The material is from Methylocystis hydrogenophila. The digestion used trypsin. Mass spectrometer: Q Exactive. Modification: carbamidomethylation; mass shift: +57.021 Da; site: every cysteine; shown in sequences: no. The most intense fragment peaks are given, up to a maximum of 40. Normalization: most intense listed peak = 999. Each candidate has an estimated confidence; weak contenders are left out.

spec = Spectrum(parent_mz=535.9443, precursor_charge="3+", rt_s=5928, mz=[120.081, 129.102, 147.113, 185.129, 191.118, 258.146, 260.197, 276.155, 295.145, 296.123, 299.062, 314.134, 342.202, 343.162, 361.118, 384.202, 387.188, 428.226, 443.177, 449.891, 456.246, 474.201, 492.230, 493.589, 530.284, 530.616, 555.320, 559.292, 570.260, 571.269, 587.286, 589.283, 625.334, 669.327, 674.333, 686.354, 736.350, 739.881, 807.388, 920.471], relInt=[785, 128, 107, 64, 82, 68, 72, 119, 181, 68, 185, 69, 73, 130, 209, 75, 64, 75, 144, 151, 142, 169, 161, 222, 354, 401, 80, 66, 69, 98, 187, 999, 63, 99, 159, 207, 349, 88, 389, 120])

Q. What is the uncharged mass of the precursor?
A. That works out to 1604.811 Da: (m/z − 1.00728) × 3.

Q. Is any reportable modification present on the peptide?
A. Nope.

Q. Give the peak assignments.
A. {"147.113": "y1 +K", "276.155": "y2 +E", "492.230": "y4 +SE", "589.283": "y5 +P", "295.145": "y5^2", "736.350": "y6 +F", "807.388": "y7 +A", "920.471": "y8 +I", "361.118": "b3 +MND", "474.201": "b4 +L", "587.286": "b5 +L", "686.354": "b6 +V", "129.102": "y1-H2O", "258.146": "y2-H2O", "387.188": "y3-H2O", "571.269": "y5-H2O", "570.260": "b5-NH3", "669.327": "b6-NH3", "559.292": "a5", "185.129": "int. IA", "296.123": "int. PSE-H2O", "314.134": "int. PSE", "342.202": "int. DLL", "343.162": "int. NDL", "443.177": "int. PSEE", "456.246": "int. NDLL", "120.081": "immonium F"}

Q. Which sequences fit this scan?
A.
* MNDLLVIAFPSEEK, firm, 99%

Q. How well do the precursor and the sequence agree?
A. theoretical_mz=535.9446; error=-0.6 ppm.

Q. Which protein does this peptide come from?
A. DUF1269 domain-containing protein (EHO51_04960, A0A3G8M4A7, Methylocystis rosea), residues 1 to 14.

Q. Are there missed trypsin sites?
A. No, none.